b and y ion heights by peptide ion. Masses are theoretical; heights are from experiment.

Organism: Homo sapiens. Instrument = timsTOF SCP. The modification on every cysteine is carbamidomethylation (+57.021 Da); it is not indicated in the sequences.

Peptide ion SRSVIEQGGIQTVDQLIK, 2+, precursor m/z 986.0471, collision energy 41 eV
260.197 29 y2
373.281 67 y3
430.241 100 b4
501.340 75 y4
543.325 47 b5
616.366 33 y5
672.367 60 b6
914.469 38 b9
1355.728 7 b13

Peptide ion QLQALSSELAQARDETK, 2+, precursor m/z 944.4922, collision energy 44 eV
242.150 57 b2
370.208 26 b3
441.246 100 b4
492.230 26 y4
554.330 45 b5
641.362 38 b6
719.368 40 y6
918.464 26 y8
1031.548 39 y9
1160.591 28 y10
1247.623 18 y11
1334.655 27 y12

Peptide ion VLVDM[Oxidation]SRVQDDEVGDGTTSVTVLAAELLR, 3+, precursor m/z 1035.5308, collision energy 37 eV
401.287 100 y3
530.330 33 y4
601.367 72 y5
672.404 97 y6
773.428 62 y15++
785.488 56 y7
837.886 97 b15++
866.396 68 b16++
884.556 40 y8
916.920 70 b17++
1044.551 47 b9
1111.018 61 b21++
1217.094 44 b23++

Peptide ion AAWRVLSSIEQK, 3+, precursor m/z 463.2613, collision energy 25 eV
404.214 35 y3
485.262 72 b4
517.298 26 y4
530.311 81 y9++
584.330 40 b5
604.330 57 y5
623.351 100 y10++
658.870 52 y11++
691.362 77 y6
697.414 40 b6
784.446 91 b7
903.515 46 y8

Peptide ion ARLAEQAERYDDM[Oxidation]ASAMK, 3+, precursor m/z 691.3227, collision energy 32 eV
278.153 35 y2
349.190 49 y3
513.278 65 b9++
541.309 49 b5
654.295 35 y6
709.837 100 b12++
740.405 27 b7
818.873 46 b14++
862.389 47 b15++
866.369 46 y15++
869.448 20 b8
897.907 51 b16++
963.428 57 b17++

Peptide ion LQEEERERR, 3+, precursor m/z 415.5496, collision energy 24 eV
308.686 39 y4++
331.220 32 y2
373.207 48 y5++
437.728 48 y6++
460.263 54 y3
500.235 19 b4
502.249 100 y7++
535.765 48 b8++
566.279 71 y8++
629.278 34 b5
914.421 20 b7

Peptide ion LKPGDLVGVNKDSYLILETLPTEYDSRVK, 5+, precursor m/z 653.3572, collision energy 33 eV
547.777 50 y9++
654.843 35 y11++
662.367 62 b13++
719.365 45 y12++
743.899 100 b14++
767.405 41 y6
775.907 41 y13++
780.461 35 b8
800.441 24 b15++
879.530 34 b9
896.447 39 y7
978.046 30 b18++
1094.548 17 y9
1437.722 35 y12

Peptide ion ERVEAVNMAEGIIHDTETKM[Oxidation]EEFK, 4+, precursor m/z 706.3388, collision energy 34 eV
293.153 72 b5++
399.709 31 b7++
465.229 23 b8++
500.748 54 b9++
514.262 35 b4
565.269 45 b10++
585.299 64 b5
684.367 49 b6
699.302 41 y5
706.864 43 b13++
762.356 100 y12++
775.393 12 b14++
798.410 47 b7
827.397 37 y6
847.409 73 y14++
911.930 85 y15++
928.444 28 y7
929.451 29 b8
947.449 54 y16++
947.952 44 b17++
1000.488 14 b9
1069.990 64 y18++

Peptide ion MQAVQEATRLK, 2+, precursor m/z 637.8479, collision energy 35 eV
260.106 42 b2
260.197 43 y2
331.143 100 b3
416.298 44 y3
430.212 51 b4
517.346 35 y4
558.270 24 b5
588.383 73 y5
687.313 39 b6
717.425 41 y6
845.484 63 y7
859.398 4 b8
944.552 28 y8
1015.499 9 b9
1015.589 43 y9
1143.648 8 y10

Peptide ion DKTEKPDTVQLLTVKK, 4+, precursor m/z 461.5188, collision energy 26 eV
244.129 34 b2
275.208 63 y2
350.187 29 b6++
374.276 15 y3
458.225 36 b8++
474.219 29 b4
475.324 100 y4
507.759 40 b9++
571.788 97 b10++
572.850 28 y10++
588.408 36 y5
602.314 35 b5
621.377 41 y11++
628.330 37 b11++
701.492 43 y6
814.394 12 b7
829.551 23 y7
915.442 49 b8
1014.510 21 b9
1142.569 21 b10